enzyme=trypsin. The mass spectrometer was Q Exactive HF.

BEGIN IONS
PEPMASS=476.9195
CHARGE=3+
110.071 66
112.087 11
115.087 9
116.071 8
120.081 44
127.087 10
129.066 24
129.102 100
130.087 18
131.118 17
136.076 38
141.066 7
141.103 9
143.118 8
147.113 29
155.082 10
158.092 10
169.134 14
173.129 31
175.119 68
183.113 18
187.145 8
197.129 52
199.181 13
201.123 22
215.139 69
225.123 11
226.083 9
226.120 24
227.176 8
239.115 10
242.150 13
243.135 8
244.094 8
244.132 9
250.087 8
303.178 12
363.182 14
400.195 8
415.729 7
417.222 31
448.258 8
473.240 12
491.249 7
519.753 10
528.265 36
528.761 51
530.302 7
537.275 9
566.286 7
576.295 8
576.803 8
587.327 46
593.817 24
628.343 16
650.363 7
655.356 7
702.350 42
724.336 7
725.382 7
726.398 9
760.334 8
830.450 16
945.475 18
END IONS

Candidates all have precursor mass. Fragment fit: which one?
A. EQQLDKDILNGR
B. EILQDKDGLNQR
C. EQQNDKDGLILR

Answer: B
Match counts for b and y ions: 2 for A, 14 for B and 2 for C.

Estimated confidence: high
Explained peaks: y1 = 175.119 | y2 = 303.178 | y3 = 417.222 | y4 = 530.302 | y5 = 587.327 | y6 = 702.350 | y7 = 830.450 | y7++ = 415.729 | y8 = 945.475 | y8++ = 473.240 | y9++ = 537.275 | y10++ = 593.817 | y11++ = 650.363 | b2 = 243.135 | y1-NH3 = 158.092 | y3-NH3 = 400.195 | y9-H2O++ = 528.265 | y9-NH3++ = 528.761 | b2-H2O = 225.123 | a2 = 215.139 | Imm-R-NH3 = 112.087